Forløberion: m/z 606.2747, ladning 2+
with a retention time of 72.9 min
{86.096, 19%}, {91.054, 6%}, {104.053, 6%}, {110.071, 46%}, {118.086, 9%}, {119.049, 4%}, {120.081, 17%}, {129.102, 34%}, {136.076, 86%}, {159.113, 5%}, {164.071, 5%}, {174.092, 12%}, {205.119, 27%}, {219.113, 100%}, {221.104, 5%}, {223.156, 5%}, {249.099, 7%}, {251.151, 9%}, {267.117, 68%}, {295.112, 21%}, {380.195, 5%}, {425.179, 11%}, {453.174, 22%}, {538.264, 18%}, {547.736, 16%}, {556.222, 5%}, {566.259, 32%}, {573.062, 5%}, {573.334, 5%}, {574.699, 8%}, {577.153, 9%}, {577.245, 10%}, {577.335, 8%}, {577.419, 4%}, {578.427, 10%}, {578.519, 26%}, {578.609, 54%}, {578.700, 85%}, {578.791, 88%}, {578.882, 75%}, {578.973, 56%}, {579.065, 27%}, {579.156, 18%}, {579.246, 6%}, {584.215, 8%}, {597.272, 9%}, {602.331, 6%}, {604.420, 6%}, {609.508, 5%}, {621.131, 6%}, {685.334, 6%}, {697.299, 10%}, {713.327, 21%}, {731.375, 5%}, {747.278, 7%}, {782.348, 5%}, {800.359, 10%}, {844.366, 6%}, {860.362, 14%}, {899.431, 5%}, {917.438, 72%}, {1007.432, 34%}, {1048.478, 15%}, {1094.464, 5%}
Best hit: YMGEEHLFSV (high)
Modified residues: none; Chemical formula: C55H78N12O17S; Calculated monoisotopic mass: 1210.5329 Da; Precursor error: +1.6 ppm; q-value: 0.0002; Protein match: Heat shock protein 105 kDa (HSPH1, Q92598); Position in protein: 105-114; Stretches of unproven order: G3-E4
What each peak is: 86.096 is Imm-L/I | 104.053 is Imm-M | 110.071 is Imm-H | 118.086 is y1 | 120.081 is Imm-F | 136.076 is Imm-Y | 205.119 is y2 | 267.117 is a2 | 295.112 is b2 | 380.195 is internal-EHL | 453.174 is internal-GEEH | 547.736 is b9^2 | 597.272 is prec-18^2 | 602.331 is y5 | 731.375 is y6 | 747.278 is b6 | 860.362 is b7 | 899.431 is y8-18 | 917.438 is y8 | 1007.432 is b8 | 1048.478 is y9 | 1094.464 is b9

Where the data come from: Species sampled: Homo sapiens. Experimental condition: run type: fraction series; strain: SK-N-MC expressing HLA-A*02:01; material: cells; health: Ewing sarcoma; treatment: interferon gamma; dose: 100 IU/mL; time: 24 h; extract: HLA class I peptides (bb7.2 immunoprecipitation); fraction: 5. Digestion protocol: none (no protease). Fragment spectra were generated by HCD and measured on Orbitrap Fusion.